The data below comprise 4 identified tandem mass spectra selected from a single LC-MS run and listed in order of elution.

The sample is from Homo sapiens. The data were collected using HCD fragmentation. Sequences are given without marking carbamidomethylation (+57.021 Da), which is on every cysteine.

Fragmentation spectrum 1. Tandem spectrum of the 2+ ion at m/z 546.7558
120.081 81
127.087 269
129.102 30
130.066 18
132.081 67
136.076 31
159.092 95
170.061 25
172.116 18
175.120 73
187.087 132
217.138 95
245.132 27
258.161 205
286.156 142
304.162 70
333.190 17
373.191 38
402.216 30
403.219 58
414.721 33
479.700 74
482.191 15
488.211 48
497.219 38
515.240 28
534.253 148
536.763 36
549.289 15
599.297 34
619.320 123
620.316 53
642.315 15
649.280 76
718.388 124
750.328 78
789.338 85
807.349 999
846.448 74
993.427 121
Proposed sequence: VWGTDTEER
ID confidence: very strong
Next best: none
Species: Homo sapiens | Measured neutral mass: 1091.497 Da
What each peak is:
- 159.092: Imm-W
- 175.120: y(1)
- 258.161: a(2)
- 286.156: b(2)
- 304.162: y(2)
- 488.211: y(8)-H2O^2+
- 497.219: y(8)^2+
- 534.253: y(4)
- 649.280: y(5)
- 750.328: y(6)
- 789.338: b(7)
- 807.349: y(7)
- 993.427: y(8)

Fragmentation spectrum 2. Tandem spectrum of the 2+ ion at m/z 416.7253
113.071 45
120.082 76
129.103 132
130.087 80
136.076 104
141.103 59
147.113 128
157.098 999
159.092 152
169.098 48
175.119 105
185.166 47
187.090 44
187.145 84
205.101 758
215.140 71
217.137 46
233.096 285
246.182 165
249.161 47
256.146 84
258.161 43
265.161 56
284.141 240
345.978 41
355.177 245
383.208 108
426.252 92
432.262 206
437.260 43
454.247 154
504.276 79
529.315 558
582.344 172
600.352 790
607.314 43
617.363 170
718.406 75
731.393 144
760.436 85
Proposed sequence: TMAPWVK
ID confidence: very strong
Next best: none
Measured neutral mass: 831.436 Da
What each peak is:
- 129.103: y(1)-H2O
- 130.087: y(1)-NH3
- 141.103: internal AP-CO
- 147.113: y(1)
- 159.092: Imm-W
- 169.098: internal AP
- 205.101: a(2)
- 233.096: b(2)
- 246.182: y(2)
- 256.146: internal PW-CO
- 265.161: y(4)^2+
- 284.141: internal PW
- 355.177: internal APW
- 383.208: internal PWV
- 432.262: y(3)
- 454.247: internal APWV
- 529.315: y(4)
- 600.352: y(5)
- 731.393: y(6)

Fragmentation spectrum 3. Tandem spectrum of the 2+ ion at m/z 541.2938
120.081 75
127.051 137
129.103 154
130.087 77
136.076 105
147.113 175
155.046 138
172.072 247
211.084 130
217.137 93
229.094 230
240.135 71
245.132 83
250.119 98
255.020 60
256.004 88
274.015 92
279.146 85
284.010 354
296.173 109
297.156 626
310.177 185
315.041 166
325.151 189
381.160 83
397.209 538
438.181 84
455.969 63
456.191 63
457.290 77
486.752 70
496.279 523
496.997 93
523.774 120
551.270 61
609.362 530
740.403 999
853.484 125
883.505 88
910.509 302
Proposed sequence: GNGLMIVSYK
ID confidence: very strong
Next best: none
Species: Homo sapiens | Measured neutral mass: 1080.573 Da
What each peak is:
- 129.103: y(1)-H2O
- 130.087: y(1)-NH3
- 136.076: Imm-Y
- 147.113: y(1)
- 155.046: b(2)-NH3
- 172.072: b(2)
- 211.084: b(3)-H2O
- 217.137: internal LM-CO
- 229.094: b(3)
- 245.132: internal LM
- 310.177: y(2)
- 325.151: b(4)-NH3
- 397.209: y(3)
- 456.191: b(5)-NH3
- 496.279: y(4)
- 609.362: y(5)
- 740.403: y(6)
- 853.484: y(7)
- 910.509: y(8)

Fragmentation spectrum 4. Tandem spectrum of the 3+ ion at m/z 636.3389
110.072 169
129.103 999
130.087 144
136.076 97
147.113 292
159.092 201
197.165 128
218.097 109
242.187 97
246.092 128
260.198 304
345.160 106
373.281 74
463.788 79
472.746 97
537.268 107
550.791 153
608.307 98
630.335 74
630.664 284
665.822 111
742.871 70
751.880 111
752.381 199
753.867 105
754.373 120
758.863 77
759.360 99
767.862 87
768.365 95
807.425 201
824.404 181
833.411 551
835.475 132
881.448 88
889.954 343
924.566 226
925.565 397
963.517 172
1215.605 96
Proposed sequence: KLYSSIDHESSTWIIK
ID confidence: very strong
Next best: none
Species: Homo sapiens | Measured neutral mass: 1905.995 Da
What each peak is:
- 110.072: Imm-H
- 129.103: y(1)-H2O
- 130.087: y(1)-NH3
- 136.076: Imm-Y
- 147.113: y(1)
- 159.092: Imm-W
- 242.187: b(2)
- 260.198: y(2)
- 373.281: y(3)
- 472.746: b(8)^2+
- 537.268: b(9)^2+
- 550.791: y(9)^2+
- 608.307: y(10)^2+
- 630.335: p-H2O^3+
- 630.664: p-NH3^3+
- 665.822: b(12)-H2O^2+
- 742.871: y(13)-H2O^2+
- 751.880: y(13)^2+
- 752.381: y(13)^2+ iso1
- 758.863: b(13)-H2O^2+
- 759.360: b(13)-H2O^2+ iso1
- 767.862: b(13)^2+
- 768.365: b(13)^2+ iso1
- 807.425: b(7)
- 824.404: b(14)^2+
- 833.411: y(14)^2+
- 881.448: y(15)-NH3^2+
- 889.954: y(15)^2+
- 963.517: y(8)
- 1215.605: y(10)